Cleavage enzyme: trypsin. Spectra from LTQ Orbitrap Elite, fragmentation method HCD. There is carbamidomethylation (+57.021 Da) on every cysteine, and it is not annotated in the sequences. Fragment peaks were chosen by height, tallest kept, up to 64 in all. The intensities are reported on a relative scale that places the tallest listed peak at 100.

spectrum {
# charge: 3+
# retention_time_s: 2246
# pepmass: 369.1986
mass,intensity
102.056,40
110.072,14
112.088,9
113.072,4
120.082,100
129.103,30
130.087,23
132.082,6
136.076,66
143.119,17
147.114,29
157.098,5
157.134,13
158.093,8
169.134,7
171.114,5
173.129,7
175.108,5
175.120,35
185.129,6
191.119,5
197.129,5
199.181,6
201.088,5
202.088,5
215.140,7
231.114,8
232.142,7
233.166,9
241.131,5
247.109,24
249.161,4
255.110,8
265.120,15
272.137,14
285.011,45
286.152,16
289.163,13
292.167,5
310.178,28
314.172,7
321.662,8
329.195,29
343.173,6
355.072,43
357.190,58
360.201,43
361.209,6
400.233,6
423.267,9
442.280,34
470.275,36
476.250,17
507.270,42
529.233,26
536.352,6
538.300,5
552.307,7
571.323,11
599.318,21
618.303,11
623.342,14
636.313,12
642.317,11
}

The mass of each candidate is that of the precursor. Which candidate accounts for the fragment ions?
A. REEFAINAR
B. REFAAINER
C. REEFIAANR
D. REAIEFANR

(D)
Totals of matched b and y ions: 3 for A, 2 for B, 4 for C and 9 for D.

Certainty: 99%
What each peak is:
immonium E 102.056
immonium R-NH3 112.088
immonium F 120.082
y1-NH3 158.093
y1 175.120
y2-NH3 272.137
b2 286.152
y2 289.163
int. EAI 314.172
a3 329.195
y3-NH3 343.173
b3 357.190
y3 360.201
a4 442.280
b4 470.275
y4 507.270
a5 571.323
b5 599.318
y5-H2O 618.303
y5 636.313